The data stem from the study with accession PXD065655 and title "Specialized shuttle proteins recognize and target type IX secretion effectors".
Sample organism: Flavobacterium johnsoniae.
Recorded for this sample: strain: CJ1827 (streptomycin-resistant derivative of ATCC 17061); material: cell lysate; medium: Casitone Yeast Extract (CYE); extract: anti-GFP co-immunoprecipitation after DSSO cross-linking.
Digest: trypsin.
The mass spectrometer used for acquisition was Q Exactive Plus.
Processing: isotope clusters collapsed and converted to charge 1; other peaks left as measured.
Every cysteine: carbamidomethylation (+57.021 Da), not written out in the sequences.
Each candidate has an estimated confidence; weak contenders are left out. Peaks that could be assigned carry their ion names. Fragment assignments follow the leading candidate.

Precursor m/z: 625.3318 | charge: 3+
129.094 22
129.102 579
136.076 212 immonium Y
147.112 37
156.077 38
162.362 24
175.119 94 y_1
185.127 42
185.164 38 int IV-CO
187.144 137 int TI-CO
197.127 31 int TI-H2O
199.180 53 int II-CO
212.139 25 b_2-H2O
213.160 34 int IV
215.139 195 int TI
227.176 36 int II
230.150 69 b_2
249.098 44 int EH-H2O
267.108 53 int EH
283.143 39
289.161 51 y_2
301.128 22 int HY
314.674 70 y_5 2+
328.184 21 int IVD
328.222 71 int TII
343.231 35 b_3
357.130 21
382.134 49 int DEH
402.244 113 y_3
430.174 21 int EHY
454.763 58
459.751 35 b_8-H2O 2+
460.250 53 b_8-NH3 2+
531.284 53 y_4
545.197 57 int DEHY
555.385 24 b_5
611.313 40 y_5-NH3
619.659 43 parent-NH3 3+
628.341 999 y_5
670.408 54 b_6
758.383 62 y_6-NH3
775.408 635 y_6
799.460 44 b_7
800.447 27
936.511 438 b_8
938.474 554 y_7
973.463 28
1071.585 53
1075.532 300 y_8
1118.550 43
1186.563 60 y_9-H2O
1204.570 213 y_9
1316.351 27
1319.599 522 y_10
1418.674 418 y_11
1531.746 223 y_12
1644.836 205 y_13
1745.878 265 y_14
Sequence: KTIIVDEHYFPEINR
Probability correct: 99%
Chemical formula: C86H132N22O25 | Theoretical neutral mass: 1872.9734 Da | Intensity explained: 87% | Backbone bonds with an ion: 14 of 14 | Order not fixed by the main ion series: none